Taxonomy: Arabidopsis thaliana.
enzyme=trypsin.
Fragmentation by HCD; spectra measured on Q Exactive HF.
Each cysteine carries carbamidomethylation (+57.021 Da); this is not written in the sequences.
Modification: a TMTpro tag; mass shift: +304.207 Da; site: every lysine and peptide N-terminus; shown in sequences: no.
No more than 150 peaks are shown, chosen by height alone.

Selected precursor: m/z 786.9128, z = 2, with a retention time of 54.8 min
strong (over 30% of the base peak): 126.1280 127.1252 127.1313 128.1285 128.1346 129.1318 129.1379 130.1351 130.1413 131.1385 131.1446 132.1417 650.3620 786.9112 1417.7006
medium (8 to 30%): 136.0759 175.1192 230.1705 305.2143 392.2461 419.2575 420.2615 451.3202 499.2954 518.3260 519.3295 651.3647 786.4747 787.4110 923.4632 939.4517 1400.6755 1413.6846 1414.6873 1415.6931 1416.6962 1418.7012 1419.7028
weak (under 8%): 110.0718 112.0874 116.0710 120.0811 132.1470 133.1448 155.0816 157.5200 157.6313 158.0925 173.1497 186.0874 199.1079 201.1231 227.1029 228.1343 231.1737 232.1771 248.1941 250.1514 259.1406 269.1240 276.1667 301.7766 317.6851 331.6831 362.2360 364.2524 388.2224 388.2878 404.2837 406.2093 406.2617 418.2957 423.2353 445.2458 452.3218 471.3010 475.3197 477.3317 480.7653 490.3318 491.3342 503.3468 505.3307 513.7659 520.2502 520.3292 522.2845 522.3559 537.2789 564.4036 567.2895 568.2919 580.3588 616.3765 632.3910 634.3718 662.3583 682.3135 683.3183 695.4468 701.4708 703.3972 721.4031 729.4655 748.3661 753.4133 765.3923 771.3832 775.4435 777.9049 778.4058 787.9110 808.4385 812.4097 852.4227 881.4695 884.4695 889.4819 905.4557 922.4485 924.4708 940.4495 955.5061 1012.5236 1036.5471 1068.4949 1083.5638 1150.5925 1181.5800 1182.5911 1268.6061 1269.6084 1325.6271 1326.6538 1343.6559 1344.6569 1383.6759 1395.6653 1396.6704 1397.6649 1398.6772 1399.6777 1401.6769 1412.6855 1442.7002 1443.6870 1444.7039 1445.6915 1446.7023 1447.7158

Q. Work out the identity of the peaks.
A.
m/z 175.12: y1 +R
m/z 276.17: y2 +T
m/z 423.24: y3 +F
m/z 537.28: y4 +N
m/z 650.36: y5 +L
m/z 765.39: y6 +D
m/z 852.42: y7 +S
m/z 939.45: y8 +S
m/z 1068.49: y9 +E
m/z 1181.58: y10 +I
m/z 392.25: b1 +S
m/z 505.33: b2 +I
m/z 634.37: b3 +E
m/z 721.40: b4 +S
m/z 808.44: b5 +S
m/z 923.46: b6 +D
m/z 1036.55: b7 +L
m/z 1150.59: b8 +N
m/z 158.09: y1-NH3
m/z 259.14: y2-NH3
m/z 406.21: y3-NH3
m/z 520.25: y4-NH3
m/z 748.37: y6-NH3
m/z 703.40: b4-H2O
m/z 905.46: b6-H2O
m/z 364.25: a1
m/z 477.33: a2
m/z 777.90: prec-H2O(2+)
m/z 786.91: prec(2+)
m/z 112.09: imm R-NH3
m/z 120.08: imm F
m/z 305.21: tag ion
m/z 126.13: reporter
m/z 127.13: reporter
m/z 127.13: reporter
m/z 128.13: reporter
m/z 128.13: reporter
m/z 129.13: reporter
m/z 129.14: reporter
m/z 130.14: reporter
m/z 130.14: reporter
m/z 131.14: reporter
m/z 131.14: reporter
m/z 132.14: reporter
m/z 132.15: reporter
m/z 133.14: reporter
m/z 651.36: y5+i
m/z 778.41: prec-H2O(2+)+i
m/z 787.41: prec(2+)+i
m/z 787.91: prec(2+)+2i
m/z 924.47: b6+i
m/z 940.45: y8+i
m/z 1182.59: y10+i

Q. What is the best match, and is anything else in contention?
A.
1. SIESSDLNFTR	secure

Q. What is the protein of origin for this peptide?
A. Gb|AAD26879.1 (Q9FG63), residues 69 to 79; it is shared, with other genes numbering 2.